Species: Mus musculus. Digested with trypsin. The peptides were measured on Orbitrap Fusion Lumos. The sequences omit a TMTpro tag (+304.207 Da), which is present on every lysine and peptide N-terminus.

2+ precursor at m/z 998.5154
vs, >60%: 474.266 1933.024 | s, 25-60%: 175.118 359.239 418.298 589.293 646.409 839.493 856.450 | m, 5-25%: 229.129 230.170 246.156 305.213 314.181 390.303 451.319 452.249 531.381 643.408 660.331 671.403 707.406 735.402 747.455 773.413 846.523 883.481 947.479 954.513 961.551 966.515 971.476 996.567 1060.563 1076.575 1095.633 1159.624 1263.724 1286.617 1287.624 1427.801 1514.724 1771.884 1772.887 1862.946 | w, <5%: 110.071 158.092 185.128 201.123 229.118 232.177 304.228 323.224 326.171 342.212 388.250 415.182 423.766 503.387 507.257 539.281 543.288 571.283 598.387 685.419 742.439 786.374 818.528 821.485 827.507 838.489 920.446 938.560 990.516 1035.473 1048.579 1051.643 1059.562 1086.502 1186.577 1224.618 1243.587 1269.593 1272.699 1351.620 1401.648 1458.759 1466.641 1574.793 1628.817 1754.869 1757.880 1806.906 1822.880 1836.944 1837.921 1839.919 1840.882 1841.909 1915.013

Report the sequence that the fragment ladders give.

The precursor m/z of 998.5154 at charge 2+ translates to a neutral mass of 1995.016 Da.

The y series is read from the C-terminus and starts from water plus a proton (19.018):
y1 175.118: +156.100 = R
y2 246.156: +71.038 = A
y3 359.239: +113.083 = L/I
y4 474.266: +115.027 = D
y5 589.293: +115.027 = maybe D
y6 660.331: +71.038 = A
y7 773.413: +113.082 = L/I
y8 920.446: +147.033 = M(+15.99)
y9 1035.473: +115.027 = D
Final y -> MH+: 960.55 = a gap (residues unknown)

b-ion ladder, read starting at the N-terminus, from a single proton (1.007):
b1 418.298: +417.291 = L/I with the terminal +304.21
b2 531.381: +113.083 = L/I
b3 646.409: +115.028 = D
b4 747.455: +101.046 = T
b5 846.523: +99.068 = V
b6 961.551: +115.028 = D
b7 1076.575: +115.024 = D

Together the steps give LLDTVDDM(ox)LA<115.027>DLAR, with each open stretch written as its mass. L = Leu or Ile.

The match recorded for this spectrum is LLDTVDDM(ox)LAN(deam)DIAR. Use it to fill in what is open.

- N(deam): calculated 115.027, observed 115.027
The whole peptide comes to 1995.016 Da, against 1995.016 measured.

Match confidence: confident
Assignments:
- y1, 175.12
- y2, 246.16
- y3, 359.24
- y4, 474.27
- y5, 589.29
- y6, 660.33
- y7, 773.41
- y8, 920.45
- y9, 1035.47
- b1, 418.30
- b2, 531.38
- b3, 646.41
- b4, 747.46
- b5, 846.52
- b6, 961.55
- b7, 1076.58
- y1-NH3, 158.09
- y2-NH3, 229.13
- y3-NH3, 342.21
- y5-H2O, 571.28
- y8-CH4SO, 856.45
- y9-CH4SO, 971.48
- y10-CH4SO, 1086.50
- y12-CH4SO, 1286.62
- y13-CH4SO, 1401.65
- y14-CH4SO, 1514.72
- b9-CH4SO, 1272.70
- b11-CH4SO, 1458.76
- a1, 390.30
- a2, 503.39
- a5, 818.53
- a7, 1048.58
- p-CH4SO++, 966.52
- internal LA, 185.13
- internal TV, 201.12
- internal LD, 229.12
- internal LAN(deam)D, 415.18
- whole tag, 305.21